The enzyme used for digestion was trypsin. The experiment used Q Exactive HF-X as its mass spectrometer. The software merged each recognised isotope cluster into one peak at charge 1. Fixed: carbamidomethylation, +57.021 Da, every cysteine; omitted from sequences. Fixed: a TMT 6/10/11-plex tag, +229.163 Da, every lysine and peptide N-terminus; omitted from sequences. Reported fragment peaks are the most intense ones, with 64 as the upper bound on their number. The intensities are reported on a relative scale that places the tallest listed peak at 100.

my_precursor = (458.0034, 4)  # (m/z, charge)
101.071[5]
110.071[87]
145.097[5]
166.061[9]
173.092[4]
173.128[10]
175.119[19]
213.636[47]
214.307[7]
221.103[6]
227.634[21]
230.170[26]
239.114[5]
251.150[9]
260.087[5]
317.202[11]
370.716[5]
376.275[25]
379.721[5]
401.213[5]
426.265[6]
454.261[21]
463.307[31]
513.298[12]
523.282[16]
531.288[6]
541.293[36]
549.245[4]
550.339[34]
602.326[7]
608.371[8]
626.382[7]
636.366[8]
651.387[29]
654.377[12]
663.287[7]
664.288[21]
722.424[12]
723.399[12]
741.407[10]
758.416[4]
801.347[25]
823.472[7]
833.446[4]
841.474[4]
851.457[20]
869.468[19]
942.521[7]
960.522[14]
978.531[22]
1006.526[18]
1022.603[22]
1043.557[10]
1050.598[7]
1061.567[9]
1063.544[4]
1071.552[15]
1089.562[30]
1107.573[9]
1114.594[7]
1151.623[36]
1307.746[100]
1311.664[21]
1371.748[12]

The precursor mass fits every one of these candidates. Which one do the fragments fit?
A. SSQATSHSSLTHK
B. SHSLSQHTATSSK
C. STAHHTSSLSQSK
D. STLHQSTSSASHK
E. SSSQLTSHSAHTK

B
How many b and y ions match? 2 for A, 16 for B, 5 for C, 4 for D and 3 for E.

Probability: 0.99
What each peak is: 101.071 immonium Q; 110.071 immonium H; 145.097 internal TA-CO; 173.092 internal TA; 221.103 internal HT-H2O; 227.634 b_2++; 230.170 whole tag; 239.114 internal HT; 317.202 b_1; 376.275 y_1; 426.265 a_2; 454.261 b_2; 463.307 y_2; 513.298 a_3; 523.282 b_3-H2O; 541.293 b_3; 550.339 y_3; 626.382 a_4; 636.366 b_4-H2O; 651.387 y_4; 654.377 b_4; 722.424 y_5; 723.399 b_5-H2O; 741.407 b_5; 823.472 y_6; 841.474 a_6; 851.457 b_6-H2O; 869.468 b_6; 942.521 y_7-H2O; 960.522 y_7; 978.531 a_7; 1006.526 b_7; 1071.552 y_8-NH3; 1089.562 b_8-H2O; 1107.573 b_8